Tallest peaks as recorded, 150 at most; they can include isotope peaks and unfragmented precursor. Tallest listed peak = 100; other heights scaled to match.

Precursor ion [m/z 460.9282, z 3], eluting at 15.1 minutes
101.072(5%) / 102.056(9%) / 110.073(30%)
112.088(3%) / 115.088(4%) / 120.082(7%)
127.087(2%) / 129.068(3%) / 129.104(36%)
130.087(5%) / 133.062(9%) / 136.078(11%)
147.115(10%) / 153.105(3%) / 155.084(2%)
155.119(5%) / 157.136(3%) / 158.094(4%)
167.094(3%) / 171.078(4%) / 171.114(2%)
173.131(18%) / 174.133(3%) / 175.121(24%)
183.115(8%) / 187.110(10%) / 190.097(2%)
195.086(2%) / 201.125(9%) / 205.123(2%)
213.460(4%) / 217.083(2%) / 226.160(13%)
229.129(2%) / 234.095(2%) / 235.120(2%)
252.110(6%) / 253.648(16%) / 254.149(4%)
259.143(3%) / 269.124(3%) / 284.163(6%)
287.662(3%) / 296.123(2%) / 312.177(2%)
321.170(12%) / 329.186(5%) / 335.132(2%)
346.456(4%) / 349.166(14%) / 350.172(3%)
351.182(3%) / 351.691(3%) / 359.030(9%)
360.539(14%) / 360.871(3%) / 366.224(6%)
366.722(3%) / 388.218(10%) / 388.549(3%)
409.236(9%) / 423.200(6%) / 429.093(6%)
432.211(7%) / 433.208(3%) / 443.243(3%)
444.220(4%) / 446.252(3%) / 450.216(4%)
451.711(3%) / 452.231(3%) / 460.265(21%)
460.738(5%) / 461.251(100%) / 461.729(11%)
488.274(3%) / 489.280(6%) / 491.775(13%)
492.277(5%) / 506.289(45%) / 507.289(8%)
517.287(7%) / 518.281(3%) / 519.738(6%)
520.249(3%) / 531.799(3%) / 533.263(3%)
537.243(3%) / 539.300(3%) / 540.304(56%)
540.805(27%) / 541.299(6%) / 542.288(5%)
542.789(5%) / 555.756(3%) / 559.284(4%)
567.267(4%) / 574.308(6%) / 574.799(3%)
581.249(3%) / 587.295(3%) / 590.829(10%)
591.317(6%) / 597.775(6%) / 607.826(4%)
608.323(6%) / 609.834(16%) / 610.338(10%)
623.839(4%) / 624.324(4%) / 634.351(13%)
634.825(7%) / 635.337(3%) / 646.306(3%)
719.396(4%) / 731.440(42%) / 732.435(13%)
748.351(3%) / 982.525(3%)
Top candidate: LSTPGGHPKPPHR (prob. 99%)
Formula: C61H97N21O16; Explained intensity: 40%; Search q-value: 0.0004; Source protein: Splicing factor, proline- and glutamine-rich (SFPQ, P23246); Residues: 224-236; Measured neutral mass: 1379.763 Da; Residues the ladder does not order: L1-S2, G5-H7, P8-K9, P11-H12
Peak annotations:
imm H: 110.073
imm R-17: 112.088
y1-17: 158.094
a2: 173.131
a2 isotope: 174.133
y1: 175.121
b2-18: 183.115
b2: 201.125
y3^2: 205.123
int. GGH: 252.110
y4^2: 253.648
y4^2 isotope: 254.149
b3-18: 284.163
int. PGGH: 349.166
int. PGGH isotope: 350.172
y10^3: 360.539
y10^3 isotope: 360.871
y6^2: 366.224
y6^2 isotope: 366.722
y3: 409.236
y9^2: 491.775
y9^2 isotope: 492.277
y4: 506.289
y4 isotope: 507.289
y10^2: 540.304
y10^2 isotope: 540.805
y11^2: 590.829
y6: 731.440

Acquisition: Taxon: Homo sapiens. Sample conditions: strain: HK-2; material: cells; treatment: sodium oxalate. Cleaved with trypsin. Fragmentation: HCD; instrument: Q Exactive.